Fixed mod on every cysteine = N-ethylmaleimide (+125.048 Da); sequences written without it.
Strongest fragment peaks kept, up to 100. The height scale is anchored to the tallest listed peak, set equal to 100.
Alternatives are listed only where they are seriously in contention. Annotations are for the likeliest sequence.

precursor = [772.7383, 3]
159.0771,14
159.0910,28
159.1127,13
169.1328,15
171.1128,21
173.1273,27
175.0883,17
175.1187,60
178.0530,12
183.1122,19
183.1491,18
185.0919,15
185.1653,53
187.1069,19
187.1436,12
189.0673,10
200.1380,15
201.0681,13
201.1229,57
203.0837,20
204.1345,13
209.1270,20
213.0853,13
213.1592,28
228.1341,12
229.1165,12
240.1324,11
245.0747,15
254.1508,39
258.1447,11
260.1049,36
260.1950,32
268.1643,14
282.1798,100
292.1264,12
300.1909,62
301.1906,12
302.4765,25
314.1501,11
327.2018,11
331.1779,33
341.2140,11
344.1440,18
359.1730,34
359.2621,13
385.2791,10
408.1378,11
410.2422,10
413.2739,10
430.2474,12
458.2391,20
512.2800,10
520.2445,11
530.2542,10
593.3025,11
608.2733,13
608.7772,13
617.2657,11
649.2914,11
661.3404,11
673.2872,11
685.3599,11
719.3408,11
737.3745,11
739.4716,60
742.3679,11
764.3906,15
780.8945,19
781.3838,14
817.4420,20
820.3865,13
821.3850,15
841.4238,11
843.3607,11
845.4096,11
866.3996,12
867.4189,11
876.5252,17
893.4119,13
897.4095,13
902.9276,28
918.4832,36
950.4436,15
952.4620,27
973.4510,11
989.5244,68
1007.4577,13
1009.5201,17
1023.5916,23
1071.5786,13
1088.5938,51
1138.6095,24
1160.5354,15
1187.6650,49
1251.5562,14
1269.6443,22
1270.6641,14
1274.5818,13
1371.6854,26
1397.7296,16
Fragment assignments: y2+ = 260.1950, y3+ = 359.2621, y7+ = 739.4716, y8+ = 876.5252, y9+ = 1023.5916, y10+ = 1138.6095, y11+ = 1269.6443, y12+ = 1397.7296, y13++ = 780.8945, y14++ = 845.4096, y15++ = 902.9276, y16++ = 952.4620, b2+ = 201.1229, b3+ = 300.1909, b4+ = 413.2739, y8-NH3++ = 430.2474, b2-H2O+ = 183.1122, b3-H2O+ = 282.1798, a2+ = 173.1273, a4+ = 385.2791, int(VDE) = 344.1440, int(DEY) = 408.1378
Plausible peptides:
1) LSVLVDEYQMDFHPSPVVLK (confidence 0.99)
Modifications: none; Elemental formula: C107H166N24O31S; Calculated monoisotopic mass: 2315.1872 Da; Share of listed intensity explained: 30%; Bonds covered: 14 of 19; Protein match: Mitofusin-2 (Mfn2, Q8R500); Taxon: Rattus norvegicus; Precursor neutral mass: 2315.193 Da; Stretches of unproven order: L1-S2, P14-V17, L19-K20

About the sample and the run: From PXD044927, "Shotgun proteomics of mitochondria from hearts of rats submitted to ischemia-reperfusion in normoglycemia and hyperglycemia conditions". The material is from Rattus norvegicus. Sample details: material: cardiac mitochondria; treatment: ex vivo ischemia-reperfusion; medium: hyperglycemic Krebs-Henseleit buffer. Protein cleavage by trypsin. Spectra were acquired on Q Exactive HF.